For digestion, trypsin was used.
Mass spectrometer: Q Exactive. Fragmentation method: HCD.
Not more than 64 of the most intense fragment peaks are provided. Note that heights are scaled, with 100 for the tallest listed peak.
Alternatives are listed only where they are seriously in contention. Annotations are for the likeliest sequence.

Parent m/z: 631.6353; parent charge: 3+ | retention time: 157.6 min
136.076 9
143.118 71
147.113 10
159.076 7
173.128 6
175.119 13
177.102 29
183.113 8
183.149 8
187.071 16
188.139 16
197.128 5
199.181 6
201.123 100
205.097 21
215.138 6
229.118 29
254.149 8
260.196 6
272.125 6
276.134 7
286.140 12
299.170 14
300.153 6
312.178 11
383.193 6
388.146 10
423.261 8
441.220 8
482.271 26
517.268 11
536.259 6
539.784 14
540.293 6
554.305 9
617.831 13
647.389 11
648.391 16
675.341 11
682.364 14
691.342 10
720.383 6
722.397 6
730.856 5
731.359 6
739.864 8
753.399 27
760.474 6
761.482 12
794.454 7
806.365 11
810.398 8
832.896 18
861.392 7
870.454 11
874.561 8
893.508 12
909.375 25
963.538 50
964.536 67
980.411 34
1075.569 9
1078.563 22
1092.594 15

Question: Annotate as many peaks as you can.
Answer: 175.119: y1; 312.178: y2; 441.220: y3; 554.305: y4; 682.364: y5; 753.399: y6; 963.538: y8; 482.271: y8^2; 1078.563: y9; 539.784: y9^2; 617.831: y11^2; 675.341: y12^2; 739.864: y13^2; 832.896: y15^2; 229.118: b2; 286.140: b3; 730.856: y13-H2O^2; 201.123: a2; 272.125: int DGV; 300.153: int LGE; 731.359: y13-H2O^2 13C

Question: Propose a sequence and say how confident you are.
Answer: DLGEEDGVDPIAQLEHR, probability 99%

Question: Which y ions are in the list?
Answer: y1, y2, y3, y4, y5, y6, y8, y9, y11, y12, y13 and y15.

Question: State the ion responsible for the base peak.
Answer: The peak at m/z 201.123 belongs to a2, i.e. the first 2 residues (DL), charge 1+, minus CO.